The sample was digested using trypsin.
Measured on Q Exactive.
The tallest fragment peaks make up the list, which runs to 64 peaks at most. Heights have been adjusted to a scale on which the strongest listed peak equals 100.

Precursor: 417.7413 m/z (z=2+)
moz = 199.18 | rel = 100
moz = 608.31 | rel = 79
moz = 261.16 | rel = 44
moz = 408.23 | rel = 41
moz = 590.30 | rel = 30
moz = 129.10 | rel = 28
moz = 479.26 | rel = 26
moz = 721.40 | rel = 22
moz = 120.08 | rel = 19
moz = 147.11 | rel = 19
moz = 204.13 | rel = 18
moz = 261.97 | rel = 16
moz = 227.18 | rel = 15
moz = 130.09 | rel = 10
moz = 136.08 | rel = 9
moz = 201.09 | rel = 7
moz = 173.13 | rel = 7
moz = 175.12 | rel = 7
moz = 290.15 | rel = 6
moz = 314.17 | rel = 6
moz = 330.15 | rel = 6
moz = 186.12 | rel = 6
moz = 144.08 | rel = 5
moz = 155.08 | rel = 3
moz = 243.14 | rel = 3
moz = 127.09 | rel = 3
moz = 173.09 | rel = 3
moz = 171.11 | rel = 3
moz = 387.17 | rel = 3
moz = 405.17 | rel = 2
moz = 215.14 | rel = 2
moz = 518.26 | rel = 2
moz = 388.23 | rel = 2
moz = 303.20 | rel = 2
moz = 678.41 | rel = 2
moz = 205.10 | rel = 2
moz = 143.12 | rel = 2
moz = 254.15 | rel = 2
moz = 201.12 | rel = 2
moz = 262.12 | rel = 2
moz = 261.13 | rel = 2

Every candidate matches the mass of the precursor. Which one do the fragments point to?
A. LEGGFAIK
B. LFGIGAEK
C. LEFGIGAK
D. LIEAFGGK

D; LIEAFGGK.

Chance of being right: 99%
Fragment annotation: Imm-F 120.08; y(1)-H2O 129.10; y(1)-NH3 130.09; y(1) 147.11; int EA-CO 173.09; y(2)-H2O 186.12; a(2) 199.18; int EA 201.09; y(2) 204.13; int FG 205.10; int IE-CO 215.14; b(2) 227.18; int IE 243.14; y(3) 261.16; int FGG 262.12; int IEA 314.17; y(4) 408.23; y(5) 479.26; y(6)-H2O 590.30; y(6) 608.31; y(7) 721.40